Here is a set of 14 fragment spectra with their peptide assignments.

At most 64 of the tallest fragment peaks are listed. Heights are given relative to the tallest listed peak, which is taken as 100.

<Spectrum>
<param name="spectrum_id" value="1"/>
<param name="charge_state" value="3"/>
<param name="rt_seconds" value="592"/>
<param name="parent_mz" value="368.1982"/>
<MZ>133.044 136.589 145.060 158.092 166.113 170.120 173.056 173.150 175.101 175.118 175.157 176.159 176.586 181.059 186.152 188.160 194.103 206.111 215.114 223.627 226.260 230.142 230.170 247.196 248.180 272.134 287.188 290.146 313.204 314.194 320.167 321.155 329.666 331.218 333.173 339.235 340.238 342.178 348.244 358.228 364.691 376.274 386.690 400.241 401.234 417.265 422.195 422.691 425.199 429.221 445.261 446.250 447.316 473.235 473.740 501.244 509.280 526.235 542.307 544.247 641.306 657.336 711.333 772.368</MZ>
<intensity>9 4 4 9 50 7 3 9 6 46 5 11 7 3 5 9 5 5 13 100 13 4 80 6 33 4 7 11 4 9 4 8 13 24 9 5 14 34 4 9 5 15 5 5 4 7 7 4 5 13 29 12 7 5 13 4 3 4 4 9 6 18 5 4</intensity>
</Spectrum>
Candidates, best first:
  (tmt)-TNPDDRR	firm, 99%
Calculated mass: 1101.5730 Da; Precursor mass error: -0.2 ppm; Share of listed intensity explained: 58%; Order not fixed by the main ion series: none
Labelled peaks: 158.09 y1-NH3+, 166.11 y2++, 175.12 y1+, 215.11 y3-NH3++, 223.63 y3++, 230.17 cleaved tag, 272.13 y4-H2O++, 314.19 y2-NH3+, 321.16 y5-NH3++, 329.67 y5++, 331.22 b1+, 386.69 y6++, 417.27 a2+, 429.22 y3-NH3+, 445.26 b2+, 446.25 y3+, 542.31 b3+, 544.25 y4-NH3+, 641.31 y5-NH3+, 657.34 b4+, 772.37 b5+

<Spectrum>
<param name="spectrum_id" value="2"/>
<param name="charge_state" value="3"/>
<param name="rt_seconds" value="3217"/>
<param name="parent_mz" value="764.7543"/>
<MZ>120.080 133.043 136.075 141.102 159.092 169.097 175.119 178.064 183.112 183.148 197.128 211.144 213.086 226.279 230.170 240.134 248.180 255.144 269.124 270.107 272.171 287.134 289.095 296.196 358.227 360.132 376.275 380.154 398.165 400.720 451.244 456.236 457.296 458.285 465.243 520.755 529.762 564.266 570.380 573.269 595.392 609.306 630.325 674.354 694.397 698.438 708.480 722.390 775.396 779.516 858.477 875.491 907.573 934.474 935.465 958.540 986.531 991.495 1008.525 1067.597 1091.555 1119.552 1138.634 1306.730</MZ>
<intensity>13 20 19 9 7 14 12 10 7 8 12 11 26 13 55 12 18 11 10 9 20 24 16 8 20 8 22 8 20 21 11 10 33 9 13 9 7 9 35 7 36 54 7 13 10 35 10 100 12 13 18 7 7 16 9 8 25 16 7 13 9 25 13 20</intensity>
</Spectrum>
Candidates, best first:
  (tmt)-QVLQC(cam)QPAAC(cam)QALPLLPR	firm, 99%
Calculated mass: 2291.2445 Da; Precursor mass error: -1.5 ppm; Share of listed intensity explained: 38%; Order not fixed by the main ion series: P7-A8, P14-L16
Labelled peaks: 133.04 immonium C(cam), 175.12 y1+, 230.17 cleaved tag, 240.13 PAA internal, 255.14 y2-NH3+, 272.17 y2+, 358.23 b1+, 360.13 AC(cam)Q internal, 457.30 b2+, 570.38 b3+, 595.39 y5+, 698.44 b4+, 708.48 y6+, 779.52 y7+, 858.48 b5+, 907.57 y8+, 986.53 b6+, 1067.60 y9+, 1138.63 y10+, 1306.73 y12+

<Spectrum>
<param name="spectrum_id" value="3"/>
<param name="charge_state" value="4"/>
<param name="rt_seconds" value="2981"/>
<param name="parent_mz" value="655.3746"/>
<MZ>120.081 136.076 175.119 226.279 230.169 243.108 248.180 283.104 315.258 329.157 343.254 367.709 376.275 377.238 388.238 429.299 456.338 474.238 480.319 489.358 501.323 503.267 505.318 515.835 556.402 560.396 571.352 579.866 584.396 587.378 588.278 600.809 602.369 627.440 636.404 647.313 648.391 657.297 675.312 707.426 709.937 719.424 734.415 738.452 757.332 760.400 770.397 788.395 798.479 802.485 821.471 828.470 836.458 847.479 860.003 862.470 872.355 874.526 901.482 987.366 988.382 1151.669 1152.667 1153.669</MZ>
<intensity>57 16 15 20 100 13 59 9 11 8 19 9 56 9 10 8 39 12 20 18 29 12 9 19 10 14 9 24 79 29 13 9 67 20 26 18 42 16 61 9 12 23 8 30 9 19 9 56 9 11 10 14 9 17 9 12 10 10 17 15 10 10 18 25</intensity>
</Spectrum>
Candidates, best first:
  (tmt)-EDNSLLNQGFLQAK(tmt)PEK(tmt)	firm, 99%
Calculated mass: 2617.4684 Da; Precursor mass error: +0.3 ppm; Share of listed intensity explained: 47%; Order not fixed by the main ion series: E1-D2
Labelled peaks: 120.08 immonium F, 230.17 cleaved tag, 376.28 y1+, 474.24 b2+, 480.32 y4++, 505.32 y2+, 515.84 y5++, 571.35 y6-NH3++, 579.87 y6++, 588.28 b3+, 602.37 y3+, 636.40 y7++, 647.31 a4+, 657.30 b4-H2O+, 675.31 b4+, 709.94 y8++, 738.45 y9++, 760.40 a5+, 788.40 b5+, 802.49 y10++, 901.48 b6+

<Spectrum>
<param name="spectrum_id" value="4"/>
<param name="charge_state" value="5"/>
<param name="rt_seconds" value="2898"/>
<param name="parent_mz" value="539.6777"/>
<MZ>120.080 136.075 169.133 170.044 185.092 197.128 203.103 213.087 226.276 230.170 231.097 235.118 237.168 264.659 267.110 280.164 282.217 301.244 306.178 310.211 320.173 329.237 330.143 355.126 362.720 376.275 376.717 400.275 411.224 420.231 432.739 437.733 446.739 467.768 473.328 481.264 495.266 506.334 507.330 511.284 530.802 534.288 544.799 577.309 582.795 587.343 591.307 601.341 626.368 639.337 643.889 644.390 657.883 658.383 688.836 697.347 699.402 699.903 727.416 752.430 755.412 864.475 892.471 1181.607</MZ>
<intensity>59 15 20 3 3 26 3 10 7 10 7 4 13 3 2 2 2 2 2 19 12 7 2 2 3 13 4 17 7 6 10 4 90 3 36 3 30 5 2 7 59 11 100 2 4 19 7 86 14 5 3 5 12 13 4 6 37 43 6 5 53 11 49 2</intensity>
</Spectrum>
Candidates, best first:
  (tmt)-GSHQISLDNPDYQQDFFPK(tmt)	firm, 99%
Calculated mass: 2693.3491 Da; Precursor mass error: +1.1 ppm; Share of listed intensity explained: 24%; Order not fixed by the main ion series: G1-H3, L7-D8, P10-D11, Y12-F17
Labelled peaks: 120.08 immonium F, 136.08 immonium Y, 230.17 cleaved tag, 237.17 y2++, 320.17 b4++, 376.28 y1+, 376.72 b5++, 411.22 b6-H2O++, 420.23 b6++, 432.74 y5-H2O++, 467.77 b7-H2O++, 473.33 y2+, 511.28 b3+, 534.29 b8++, 582.80 b9-NH3++, 591.31 b9++, 639.34 b4+, 688.84 b11-NH3++, 697.35 b11++, 752.43 b5+, 864.48 y5-H2O+, 1181.61 b9+

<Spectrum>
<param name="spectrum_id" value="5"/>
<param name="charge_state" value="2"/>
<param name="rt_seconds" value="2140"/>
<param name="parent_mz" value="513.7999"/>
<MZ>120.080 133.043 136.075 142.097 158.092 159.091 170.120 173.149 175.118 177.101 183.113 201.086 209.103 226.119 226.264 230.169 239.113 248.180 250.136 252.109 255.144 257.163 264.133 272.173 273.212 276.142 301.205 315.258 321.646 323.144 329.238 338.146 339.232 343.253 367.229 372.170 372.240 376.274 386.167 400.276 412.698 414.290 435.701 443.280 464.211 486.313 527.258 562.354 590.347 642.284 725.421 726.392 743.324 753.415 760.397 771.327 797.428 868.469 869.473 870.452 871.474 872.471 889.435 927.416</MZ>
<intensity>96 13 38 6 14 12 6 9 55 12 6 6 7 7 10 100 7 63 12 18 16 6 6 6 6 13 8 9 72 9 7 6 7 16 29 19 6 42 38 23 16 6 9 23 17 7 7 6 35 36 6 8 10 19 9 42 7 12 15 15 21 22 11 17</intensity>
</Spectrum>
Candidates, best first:
  (tmt)-AAAFYVR	firm, 98%
Calculated mass: 1025.5861 Da; Precursor mass error: -0.8 ppm; Share of listed intensity explained: 34%; Order not fixed by the main ion series: none
Labelled peaks: 120.08 immonium F, 136.08 immonium Y, 158.09 y1-NH3+, 175.12 y1+, 230.17 cleaved tag, 257.16 y2-NH3+, 273.21 a1+, 301.21 b1+, 372.24 b2+, 443.28 b3+, 562.35 a4+, 590.35 b4+, 726.39 y6+, 753.42 b5+

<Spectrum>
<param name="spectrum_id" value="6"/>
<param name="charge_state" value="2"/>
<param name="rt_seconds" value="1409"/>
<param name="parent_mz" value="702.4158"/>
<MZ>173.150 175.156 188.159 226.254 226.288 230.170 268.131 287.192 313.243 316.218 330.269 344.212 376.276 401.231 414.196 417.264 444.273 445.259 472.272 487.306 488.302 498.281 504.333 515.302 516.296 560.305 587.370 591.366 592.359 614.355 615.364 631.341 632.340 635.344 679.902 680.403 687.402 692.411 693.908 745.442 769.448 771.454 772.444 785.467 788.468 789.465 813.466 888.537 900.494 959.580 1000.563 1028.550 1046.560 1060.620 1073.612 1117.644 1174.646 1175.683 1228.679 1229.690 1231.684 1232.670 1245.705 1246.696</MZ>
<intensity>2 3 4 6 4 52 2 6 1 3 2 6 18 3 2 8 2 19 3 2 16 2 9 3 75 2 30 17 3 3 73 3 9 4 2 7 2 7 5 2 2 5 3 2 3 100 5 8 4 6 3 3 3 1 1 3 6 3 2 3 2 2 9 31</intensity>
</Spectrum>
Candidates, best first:
  (tmt)-GGTAVPTSQK(tmt)	firm, 99%
Calculated mass: 1402.8186 Da; Precursor mass error: -1.1 ppm; Share of listed intensity explained: 78%; Order not fixed by the main ion series: none
Labelled peaks: 230.17 cleaved tag, 287.19 b1+, 316.22 a2+, 344.21 b2+, 376.28 y1+, 414.20 PTSQ internal, 417.26 a3+, 445.26 b3+, 487.31 y2-NH3+, 488.30 a4+, 498.28 b4-H2O+, 504.33 y2+, 516.30 b4+, 587.37 a5+, 591.37 y3+, 615.36 b5+, 692.41 y4+, 693.91 prec-NH3++, 771.45 y5-H2O+, 772.44 y5-NH3+, 785.47 a7+, 789.47 y5+, 813.47 b7+, 888.54 y6+, 900.49 b8+, 959.58 y7+, 1000.56 a9+, 1028.55 b9+, 1060.62 y8+, 1117.64 y9+

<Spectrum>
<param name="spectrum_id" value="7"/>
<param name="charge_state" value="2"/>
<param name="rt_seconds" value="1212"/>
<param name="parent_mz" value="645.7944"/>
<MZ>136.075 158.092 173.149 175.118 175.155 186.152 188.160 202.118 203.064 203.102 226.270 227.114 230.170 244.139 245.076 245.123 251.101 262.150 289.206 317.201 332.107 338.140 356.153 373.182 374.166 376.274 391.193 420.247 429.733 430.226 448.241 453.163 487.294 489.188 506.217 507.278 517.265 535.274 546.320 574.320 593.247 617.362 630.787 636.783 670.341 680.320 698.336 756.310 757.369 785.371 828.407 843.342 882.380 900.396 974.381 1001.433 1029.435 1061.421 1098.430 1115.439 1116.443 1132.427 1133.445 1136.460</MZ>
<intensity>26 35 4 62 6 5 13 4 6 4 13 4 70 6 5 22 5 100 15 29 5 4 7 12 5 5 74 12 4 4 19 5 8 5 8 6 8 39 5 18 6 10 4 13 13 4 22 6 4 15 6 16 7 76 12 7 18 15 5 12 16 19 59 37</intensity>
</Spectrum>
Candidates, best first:
  (tmt)-SMSYSDESR	firm, 99%
Calculated mass: 1289.5761 Da; Precursor mass error: -1.4 ppm; Share of listed intensity explained: 73%; Order not fixed by the main ion series: none
Labelled peaks: 136.08 immonium Y, 158.09 y1-NH3+, 175.12 y1+, 203.06 SD internal, 230.17 cleaved tag, 244.14 y2-H2O+, 245.08 DE internal, 245.12 y2-NH3+, 251.10 SY internal, 262.15 y2+, 289.21 a1+, 317.20 b1+, 332.11 SDE internal, 373.18 y3-H2O+, 374.17 y3-NH3+, 391.19 y3+, 420.25 a2+, 430.23 b2-H2O+, 448.24 b2+, 453.16 SYSD internal, 489.19 y4-NH3+, 506.22 y4+, 507.28 a3+, 517.27 b3-H2O+, 535.27 b3+, 593.25 y5+, 636.78 prec-H2O++, 670.34 a4+, 680.32 b4-H2O+, 698.34 b4+, 756.31 y6+, 757.37 a5+, 785.37 b5+, 843.34 y7+, 882.38 b6-H2O+, 900.40 b6+, 974.38 y8+, 1029.44 b7+

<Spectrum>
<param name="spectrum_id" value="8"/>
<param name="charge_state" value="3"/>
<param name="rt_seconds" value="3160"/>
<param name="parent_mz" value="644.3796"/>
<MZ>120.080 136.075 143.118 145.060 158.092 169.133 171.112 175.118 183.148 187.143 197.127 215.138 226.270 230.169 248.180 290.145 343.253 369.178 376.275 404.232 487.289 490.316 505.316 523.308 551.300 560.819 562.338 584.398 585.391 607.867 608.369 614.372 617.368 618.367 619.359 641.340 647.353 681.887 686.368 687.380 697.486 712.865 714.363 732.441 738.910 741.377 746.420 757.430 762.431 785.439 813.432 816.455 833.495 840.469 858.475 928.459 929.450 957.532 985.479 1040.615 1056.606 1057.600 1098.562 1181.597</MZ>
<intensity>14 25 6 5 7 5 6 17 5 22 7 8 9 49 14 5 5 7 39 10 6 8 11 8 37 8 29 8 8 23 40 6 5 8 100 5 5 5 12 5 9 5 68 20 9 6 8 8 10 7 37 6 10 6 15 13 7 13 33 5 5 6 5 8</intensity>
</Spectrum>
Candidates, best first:
  (tmt)-LELGDTVVLGSQNK(tmt)	good, 90%
Calculated mass: 1930.1141 Da; Precursor mass error: +1.5 ppm; Share of listed intensity explained: 19%; Order not fixed by the main ion series: E2-L3, G4-D5, G10-S11
Labelled peaks: 230.17 cleaved tag, 343.25 b1+, 376.28 y1+, 490.32 y2+, 585.39 b3+, 618.37 y3+, 757.43 b5+, 762.43 y5+, 840.47 b6-H2O+, 858.48 b6+, 957.53 b7+, 1056.61 b8+, 1057.60 b8+ isotope

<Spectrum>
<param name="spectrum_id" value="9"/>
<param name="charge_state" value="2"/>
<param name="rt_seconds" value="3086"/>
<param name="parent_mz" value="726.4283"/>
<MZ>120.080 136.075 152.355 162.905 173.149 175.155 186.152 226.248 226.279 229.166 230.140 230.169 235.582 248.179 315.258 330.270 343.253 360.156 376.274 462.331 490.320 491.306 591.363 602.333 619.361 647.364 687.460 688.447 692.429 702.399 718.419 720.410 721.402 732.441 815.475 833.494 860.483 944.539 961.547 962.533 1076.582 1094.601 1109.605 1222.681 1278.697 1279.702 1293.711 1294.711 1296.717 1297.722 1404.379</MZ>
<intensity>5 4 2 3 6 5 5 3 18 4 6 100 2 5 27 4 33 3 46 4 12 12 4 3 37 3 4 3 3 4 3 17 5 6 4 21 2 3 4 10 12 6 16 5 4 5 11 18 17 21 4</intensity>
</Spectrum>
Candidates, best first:
  (tmt)-IFETLQDK(tmt)	firm, 99%
Calculated mass: 1450.8437 Da; Precursor mass error: -1.2 ppm; Share of listed intensity explained: 67%; Order not fixed by the main ion series: none
Labelled peaks: 120.08 immonium F, 230.17 cleaved tag, 315.26 a1+, 343.25 b1+, 376.27 y1+, 462.33 a2+, 490.32 b2+, 491.31 y2+, 591.36 a3+, 602.33 y3-NH3+, 619.36 b3+, 702.40 b4-H2O+, 720.41 b4+, 732.44 y4+, 815.48 b5-H2O+, 833.49 b5+, 961.55 b6+, 962.53 y6+, 1076.58 b7+, 1109.61 y7+

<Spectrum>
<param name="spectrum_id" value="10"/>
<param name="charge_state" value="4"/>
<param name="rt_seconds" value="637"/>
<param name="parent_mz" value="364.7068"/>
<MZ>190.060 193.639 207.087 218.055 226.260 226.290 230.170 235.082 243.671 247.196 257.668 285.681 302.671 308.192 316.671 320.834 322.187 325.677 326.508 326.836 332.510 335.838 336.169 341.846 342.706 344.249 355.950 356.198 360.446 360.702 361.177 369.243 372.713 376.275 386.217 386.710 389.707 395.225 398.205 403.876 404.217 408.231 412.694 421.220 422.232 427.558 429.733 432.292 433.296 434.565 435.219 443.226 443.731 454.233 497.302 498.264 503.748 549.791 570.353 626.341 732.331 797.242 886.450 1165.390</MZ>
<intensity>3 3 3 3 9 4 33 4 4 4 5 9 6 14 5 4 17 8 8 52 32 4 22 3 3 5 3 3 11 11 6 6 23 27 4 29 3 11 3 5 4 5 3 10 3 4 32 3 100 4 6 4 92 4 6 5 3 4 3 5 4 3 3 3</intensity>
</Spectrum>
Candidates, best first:
  (tmt)-RQEENHGK(tmt)	firm, 99%
Calculated mass: 1454.7996 Da; Precursor mass error: -1.0 ppm; Share of listed intensity explained: 49%; Order not fixed by the main ion series: none
Labelled peaks: 193.64 b1++, 230.17 cleaved tag, 257.67 b2++, 285.68 y3++, 322.19 b3++, 341.85 b6+++, 342.71 y4++, 360.45 prec-NH3++++, 376.28 y1+, 386.71 b4++, 433.30 y2+, 435.22 b5-NH3++, 443.73 b5++, 497.30 b2-NH3+, 503.75 b6-NH3++, 570.35 y3+, 626.34 b3-NH3+, 886.45 b5+

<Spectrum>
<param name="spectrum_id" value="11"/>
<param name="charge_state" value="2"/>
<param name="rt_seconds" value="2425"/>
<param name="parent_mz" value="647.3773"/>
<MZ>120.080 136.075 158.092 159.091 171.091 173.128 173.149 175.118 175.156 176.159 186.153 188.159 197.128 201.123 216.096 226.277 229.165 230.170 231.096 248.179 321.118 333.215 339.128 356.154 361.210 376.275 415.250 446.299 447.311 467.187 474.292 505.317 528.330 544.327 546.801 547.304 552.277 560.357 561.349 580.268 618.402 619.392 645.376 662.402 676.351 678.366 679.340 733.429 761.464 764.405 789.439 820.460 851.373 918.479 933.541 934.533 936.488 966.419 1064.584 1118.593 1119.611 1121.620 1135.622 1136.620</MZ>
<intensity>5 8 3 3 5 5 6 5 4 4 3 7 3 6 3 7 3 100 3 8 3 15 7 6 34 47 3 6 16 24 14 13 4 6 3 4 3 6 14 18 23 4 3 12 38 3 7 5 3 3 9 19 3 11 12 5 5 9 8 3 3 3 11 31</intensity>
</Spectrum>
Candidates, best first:
  (tmt)-MISDIEK(tmt)	firm, 99%
Calculated mass: 1292.7416 Da; Precursor mass error: -1.2 ppm; Share of listed intensity explained: 52%; Order not fixed by the main ion series: none
Labelled peaks: 230.17 cleaved tag, 333.22 a1+, 361.21 b1+, 376.28 y1+, 446.30 a2+, 474.29 b2+, 505.32 y2+, 618.40 y3+, 676.35 b4+, 733.43 y4+, 789.44 b5+, 820.46 y5+, 918.48 b6+, 933.54 y6+

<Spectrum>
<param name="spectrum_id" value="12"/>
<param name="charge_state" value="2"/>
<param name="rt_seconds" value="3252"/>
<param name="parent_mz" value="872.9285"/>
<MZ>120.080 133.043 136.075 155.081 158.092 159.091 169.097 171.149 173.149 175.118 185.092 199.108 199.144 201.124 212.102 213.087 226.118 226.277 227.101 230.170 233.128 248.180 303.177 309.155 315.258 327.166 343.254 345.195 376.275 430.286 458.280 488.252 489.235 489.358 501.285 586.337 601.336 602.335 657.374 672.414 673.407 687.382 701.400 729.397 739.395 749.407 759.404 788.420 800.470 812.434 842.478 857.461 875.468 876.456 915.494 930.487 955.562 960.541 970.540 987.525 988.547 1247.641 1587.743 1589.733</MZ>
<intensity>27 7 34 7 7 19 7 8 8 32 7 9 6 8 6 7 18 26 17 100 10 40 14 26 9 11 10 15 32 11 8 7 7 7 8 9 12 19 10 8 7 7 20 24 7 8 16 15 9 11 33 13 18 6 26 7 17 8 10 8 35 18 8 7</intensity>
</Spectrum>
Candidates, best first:
  (tmt)-DIYQFLC(cam)NASER	good, 90%
Calculated mass: 1743.8453 Da; Precursor mass error: -1.6 ppm; Share of listed intensity explained: 26%; Order not fixed by the main ion series: Y3-Q4, F5-E11
Labelled peaks: 120.08 immonium F, 133.04 immonium C(cam), 136.08 immonium Y, 158.09 y1-NH3+, 175.12 y1+, 230.17 cleaved tag, 345.20 b1+, 430.29 a2+, 458.28 b2+, 749.41 b4+

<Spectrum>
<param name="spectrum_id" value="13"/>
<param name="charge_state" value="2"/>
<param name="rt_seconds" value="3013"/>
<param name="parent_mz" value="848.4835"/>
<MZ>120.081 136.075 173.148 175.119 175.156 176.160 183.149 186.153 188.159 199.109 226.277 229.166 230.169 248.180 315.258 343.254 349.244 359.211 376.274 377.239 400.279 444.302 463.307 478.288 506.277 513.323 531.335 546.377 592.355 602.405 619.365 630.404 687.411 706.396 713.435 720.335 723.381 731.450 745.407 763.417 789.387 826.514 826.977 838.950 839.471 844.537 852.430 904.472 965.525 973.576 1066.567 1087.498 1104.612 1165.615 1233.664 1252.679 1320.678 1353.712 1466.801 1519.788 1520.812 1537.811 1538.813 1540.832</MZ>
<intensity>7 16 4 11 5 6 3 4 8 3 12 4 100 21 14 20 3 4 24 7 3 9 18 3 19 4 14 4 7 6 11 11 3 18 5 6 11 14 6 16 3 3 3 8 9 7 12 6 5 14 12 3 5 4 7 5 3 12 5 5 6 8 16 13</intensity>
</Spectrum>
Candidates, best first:
  (tmt)-LTSVTLEMESK(tmt)	firm, 99%
Calculated mass: 1694.9530 Da; Precursor mass error: -0.3 ppm; Share of listed intensity explained: 56%; Order not fixed by the main ion series: none
Labelled peaks: 230.17 cleaved tag, 315.26 a1+, 343.25 b1+, 376.27 y1+, 444.30 b2+, 463.31 y2+, 513.32 b3-H2O+, 531.34 b3+, 592.36 y3+, 602.41 a4+, 630.40 b4+, 713.44 b5-H2O+, 723.38 y4+, 731.45 b5+, 826.51 b6-H2O+, 839.47 prec-H2O++, 844.54 b6+, 852.43 y5+, 965.53 y6+, 973.58 b7+, 1066.57 y7+, 1104.61 b8+, 1165.62 y8+, 1233.66 b9+, 1252.68 y9+, 1320.68 b10+, 1353.71 y10+

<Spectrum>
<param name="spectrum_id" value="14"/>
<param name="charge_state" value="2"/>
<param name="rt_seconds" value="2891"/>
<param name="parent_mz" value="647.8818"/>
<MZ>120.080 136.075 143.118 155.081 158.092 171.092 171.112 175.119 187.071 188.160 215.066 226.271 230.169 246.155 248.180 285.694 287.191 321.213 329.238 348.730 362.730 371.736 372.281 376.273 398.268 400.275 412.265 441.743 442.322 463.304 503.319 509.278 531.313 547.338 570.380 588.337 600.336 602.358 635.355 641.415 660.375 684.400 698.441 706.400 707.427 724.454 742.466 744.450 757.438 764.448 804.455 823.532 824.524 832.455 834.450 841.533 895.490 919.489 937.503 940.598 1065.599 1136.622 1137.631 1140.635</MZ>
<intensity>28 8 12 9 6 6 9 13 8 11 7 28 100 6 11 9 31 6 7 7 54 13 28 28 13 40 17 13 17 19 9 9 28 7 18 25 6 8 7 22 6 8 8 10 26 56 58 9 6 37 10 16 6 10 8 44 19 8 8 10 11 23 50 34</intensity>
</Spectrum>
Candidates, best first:
  (tmt)-GLMGPFSK(tmt)	firm, 99%
Calculated mass: 1293.7521 Da; Precursor mass error: -2.3 ppm; Share of listed intensity explained: 37%; Order not fixed by the main ion series: P5-F6
Labelled peaks: 120.08 immonium F, 230.17 cleaved tag, 287.19 b1+, 372.28 a2+, 376.27 y1+, 400.28 b2+, 463.30 y2+, 503.32 a3+, 531.31 b3+, 588.34 b4+, 707.43 y4+, 764.45 y5+, 832.46 b6+, 895.49 y6+, 919.49 b7+

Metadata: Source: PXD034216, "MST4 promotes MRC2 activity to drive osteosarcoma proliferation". The sample comes from Homo sapiens. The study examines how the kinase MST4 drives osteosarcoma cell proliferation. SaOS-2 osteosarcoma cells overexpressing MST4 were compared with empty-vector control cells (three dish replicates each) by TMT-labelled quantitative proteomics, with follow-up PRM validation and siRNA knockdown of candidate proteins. Proteins were proteolysed with trypsin. Data were collected with HCD fragmentation on Orbitrap Fusion.